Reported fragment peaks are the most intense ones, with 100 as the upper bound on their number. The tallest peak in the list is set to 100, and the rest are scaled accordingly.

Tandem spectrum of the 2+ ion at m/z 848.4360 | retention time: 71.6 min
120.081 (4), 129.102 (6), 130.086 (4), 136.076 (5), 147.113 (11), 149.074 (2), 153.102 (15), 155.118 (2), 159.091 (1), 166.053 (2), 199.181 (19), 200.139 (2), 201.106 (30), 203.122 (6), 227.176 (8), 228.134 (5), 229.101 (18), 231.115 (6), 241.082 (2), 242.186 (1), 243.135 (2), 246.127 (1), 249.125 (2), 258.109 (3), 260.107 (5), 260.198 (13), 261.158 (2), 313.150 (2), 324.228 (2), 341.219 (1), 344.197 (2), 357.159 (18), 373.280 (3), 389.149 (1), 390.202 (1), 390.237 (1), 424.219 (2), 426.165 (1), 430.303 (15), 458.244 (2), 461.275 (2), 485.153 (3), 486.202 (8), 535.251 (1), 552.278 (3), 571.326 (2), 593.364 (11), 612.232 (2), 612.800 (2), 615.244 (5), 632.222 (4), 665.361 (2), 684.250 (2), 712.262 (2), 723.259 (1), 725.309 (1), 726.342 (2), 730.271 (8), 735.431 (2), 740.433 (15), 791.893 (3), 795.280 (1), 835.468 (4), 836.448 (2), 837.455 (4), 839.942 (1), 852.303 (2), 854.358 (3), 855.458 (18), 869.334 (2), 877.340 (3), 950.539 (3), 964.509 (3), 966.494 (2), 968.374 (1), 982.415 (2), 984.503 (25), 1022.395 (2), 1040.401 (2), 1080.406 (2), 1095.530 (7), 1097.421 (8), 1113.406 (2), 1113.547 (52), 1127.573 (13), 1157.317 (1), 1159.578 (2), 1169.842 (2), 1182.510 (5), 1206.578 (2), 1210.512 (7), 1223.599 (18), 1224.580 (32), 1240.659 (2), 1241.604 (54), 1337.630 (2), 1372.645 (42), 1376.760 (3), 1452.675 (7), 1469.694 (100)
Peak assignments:
mz,ion
1469.69,y12
1241.60,y10
1113.55,y9
1372.65,y11
1224.58,y10-NH3
201.11,internal-PM-CO
984.50,y8
199.18,a2
1223.60,y10-H2O
229.10,internal-PM
357.16,internal-PMQ
855.46,y7
740.43,y6
430.30,y4
260.20,y2
593.36,y5
147.11,y1
730.27,internal-PMQEED
227.18,b2
486.20,internal-PMQE
1095.53,y9-H2O
1452.68,y12-NH3
129.10,y1-H2O
136.08,Y immonium
260.11,internal-MQ
615.24,internal-PMQEE
130.09,y1-NH3
837.46,y7-H2O
120.08,F immonium
373.28,y3
791.89,y13 2+
258.11,internal-QE
726.34,y12-H2O 2+
966.49,y8-H2O
324.23,b3
389.15,internal-MQE
426.17,internal-DFY
242.19,y2-H2O
Sequence: LLPMQEEDFYGILK [near certain]
Modified residues: none; Matched intensity: 77%; Cleavages seen: 13 of 13

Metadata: Protein digestion was performed with trypsin. What were the spectra measured on? Orbitrap Exploris 480.